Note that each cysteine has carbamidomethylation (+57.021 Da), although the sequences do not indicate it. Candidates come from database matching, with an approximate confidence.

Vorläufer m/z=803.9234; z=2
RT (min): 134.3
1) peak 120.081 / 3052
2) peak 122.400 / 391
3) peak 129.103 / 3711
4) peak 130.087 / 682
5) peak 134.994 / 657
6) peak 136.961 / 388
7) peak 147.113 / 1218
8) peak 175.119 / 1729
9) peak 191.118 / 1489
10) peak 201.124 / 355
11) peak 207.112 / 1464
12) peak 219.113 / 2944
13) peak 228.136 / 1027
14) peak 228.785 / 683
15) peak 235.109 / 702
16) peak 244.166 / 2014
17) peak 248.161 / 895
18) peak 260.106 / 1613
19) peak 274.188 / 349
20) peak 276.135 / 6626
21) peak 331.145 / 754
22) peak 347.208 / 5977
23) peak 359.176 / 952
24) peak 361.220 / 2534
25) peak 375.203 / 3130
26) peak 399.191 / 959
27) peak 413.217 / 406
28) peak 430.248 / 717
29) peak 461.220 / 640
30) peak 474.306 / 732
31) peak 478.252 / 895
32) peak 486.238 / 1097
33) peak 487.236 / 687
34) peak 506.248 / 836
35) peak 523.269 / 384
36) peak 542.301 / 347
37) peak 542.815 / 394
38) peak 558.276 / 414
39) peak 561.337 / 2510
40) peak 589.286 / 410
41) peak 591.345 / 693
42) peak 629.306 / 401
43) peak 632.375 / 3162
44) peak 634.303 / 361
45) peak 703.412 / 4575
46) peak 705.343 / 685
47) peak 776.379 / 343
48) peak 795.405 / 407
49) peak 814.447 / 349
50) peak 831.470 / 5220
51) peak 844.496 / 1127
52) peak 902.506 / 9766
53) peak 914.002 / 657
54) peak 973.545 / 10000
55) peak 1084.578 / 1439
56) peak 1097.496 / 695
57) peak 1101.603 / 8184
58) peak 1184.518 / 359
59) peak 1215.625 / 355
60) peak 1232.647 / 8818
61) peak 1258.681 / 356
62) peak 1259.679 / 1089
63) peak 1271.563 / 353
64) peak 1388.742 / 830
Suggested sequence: FAGVMQAAQAASISVR (prob. 99%)
Chemical formula: C69H115N21O21S
Monoisotopic mass: 1605.8297 Da
Error: +1.6 ppm
Matched intensity: 79%
Backbone bonds with an ion: 14 of 15
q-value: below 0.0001
Protein match: Hydroxymethylglutaryl-CoA lyase, mitochondrial (Hmgcl, P38060)
Protein's organism: Mus musculus
Measured neutral mass: 1605.832 Da
Fragment assignments: {"y1": 175.119, "y2": 274.188, "y3": 361.220, "y4": 474.306, "y5": 561.337, "y6": 632.375, "y7": 703.412, "y8": 831.470, "y9": 902.506, "y10": 973.545, "y11": 1101.603, "y12": 1232.647, "y14": 1388.742, "b2": 219.113, "b3": 276.135, "b4": 375.203, "b5": 506.248, "b6": 634.303, "b7": 705.343, "b8": 776.379, "y8-NH3": 814.447, "y11-NH3": 1084.578, "y11-H2O++": 542.301, "y12-NH3": 1215.625, "a2": 191.118, "a4": 347.208, "a5": 478.252, "precursor-NH3++": 795.405, "int(SI)": 201.124, "int(AGV)": 228.136, "int(MQ)": 260.106, "int(MQA)": 331.145, "int(VMQ)": 359.176, "immonium F": 120.081}

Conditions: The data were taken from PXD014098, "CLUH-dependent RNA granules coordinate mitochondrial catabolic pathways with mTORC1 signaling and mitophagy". The biological material was derived from Mus musculus. The study asks how the mRNA-binding protein CLUH organises mitochondrial metabolism in liver cells in response to nutrients. Label-free proteomics compared primary hepatocytes from liver-specific Cluh knockout mice and wild-type littermates, under basal glucose-rich medium and after 2 h of HBSS starvation. The sample: material: primary hepatocytes; genotype: liver-specific Cluh knockout. Enzymatic digestion was performed using trypsin. Acquired on Q Exactive with HCD.